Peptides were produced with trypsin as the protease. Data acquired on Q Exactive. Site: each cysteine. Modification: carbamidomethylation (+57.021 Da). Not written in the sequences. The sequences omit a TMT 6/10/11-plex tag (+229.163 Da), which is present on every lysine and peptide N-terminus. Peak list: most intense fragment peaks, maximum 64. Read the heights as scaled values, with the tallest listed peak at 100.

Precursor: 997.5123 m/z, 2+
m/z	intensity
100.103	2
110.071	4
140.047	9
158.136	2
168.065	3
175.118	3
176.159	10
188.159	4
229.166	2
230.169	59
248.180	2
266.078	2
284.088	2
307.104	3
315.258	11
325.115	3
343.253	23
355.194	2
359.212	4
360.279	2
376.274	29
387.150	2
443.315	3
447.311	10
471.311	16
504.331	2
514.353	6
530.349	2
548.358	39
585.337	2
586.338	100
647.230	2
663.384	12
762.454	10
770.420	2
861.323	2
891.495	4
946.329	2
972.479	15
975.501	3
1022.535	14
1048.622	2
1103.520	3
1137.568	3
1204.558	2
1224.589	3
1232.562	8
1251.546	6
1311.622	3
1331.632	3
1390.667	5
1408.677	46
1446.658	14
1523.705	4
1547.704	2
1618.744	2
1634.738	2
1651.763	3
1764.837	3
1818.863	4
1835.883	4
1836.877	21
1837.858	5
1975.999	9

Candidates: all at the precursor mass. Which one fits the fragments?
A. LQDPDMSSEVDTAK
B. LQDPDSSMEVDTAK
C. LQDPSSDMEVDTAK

Select C (LQDPSSDMEVDTAK). Match counts for b and y ions: 19 for A, 21 for B and 24 for C.

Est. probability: 0.99
Peak assignments:
586.338: b3
230.169: intact tag
1408.677: y11
548.358: y3
376.274: y1
343.253: b1
471.311: b2
972.479: b7
1446.658: b11
1022.535: y7
663.384: y4
315.258: a1
447.311: y2
762.454: y5
1232.562: b9
1390.667: y11-H2O
1523.705: y12
891.495: y6
1224.589: y9
1331.632: b10
1137.568: y8
443.315: a2
1311.622: y10
1651.763: y13
1103.520: b8
1618.744: b13
1547.704: b12
387.150: int. DPSS
1634.738: y13-NH3
530.349: y3-H2O
647.230: int. PSSDME
770.420: b5